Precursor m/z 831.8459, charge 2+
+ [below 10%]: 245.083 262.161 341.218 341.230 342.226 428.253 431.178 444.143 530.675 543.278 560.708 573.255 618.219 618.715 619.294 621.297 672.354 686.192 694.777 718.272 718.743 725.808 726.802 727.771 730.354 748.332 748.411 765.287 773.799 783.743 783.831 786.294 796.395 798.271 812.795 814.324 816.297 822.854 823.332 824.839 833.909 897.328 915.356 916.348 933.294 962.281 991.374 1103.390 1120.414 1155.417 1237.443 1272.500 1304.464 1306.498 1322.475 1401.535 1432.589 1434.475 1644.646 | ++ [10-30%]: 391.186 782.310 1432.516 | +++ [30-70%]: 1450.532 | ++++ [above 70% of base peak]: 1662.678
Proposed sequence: VLQSDEY(ph)EEVEDK
Conf.: secure, 99%
Chemical formula: C67H104N15O32P; Calculated monoisotopic mass: 1661.6709 Da; Bond coverage: 10 of 12; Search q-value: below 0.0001; Source protein: Importin-8 (IPO8, O15397); Location: 592-604; Species: Homo sapiens; Neutral mass: 1661.677 Da; Residues the ladder does not order: E9-V10, D12-K13
Peak identities: 1662.68 parent+; 1450.53 y11+; 1432.52 y11-H2O+; 391.19 y3+; 782.31 y12++; 1322.48 y10+; 1120.41 y8+; 823.33 parent-NH3++; 748.33 y6+; 991.37 y7+; 822.85 parent-H2O++; 543.28 b5+; 341.22 b3+; 1272.50 b10+; 1304.46 y10-H2O+; 619.29 y5+; 560.71 y8++; 618.72 y9++ 13C; 618.22 y9++; 773.80 y12-NH3++; 1401.54 b11+; 897.33 b7-H2O+; 1155.42 b9-H2O+; 1103.39 y8-NH3+; 915.36 b7+; 428.25 b4+

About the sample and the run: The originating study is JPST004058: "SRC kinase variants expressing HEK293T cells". The sample under study is from Homo sapiens. Recorded for this sample: strain: HEK293T; material: cell lysate; extract: TiO2 phosphopeptide enrichment. For digestion, trypsin was used.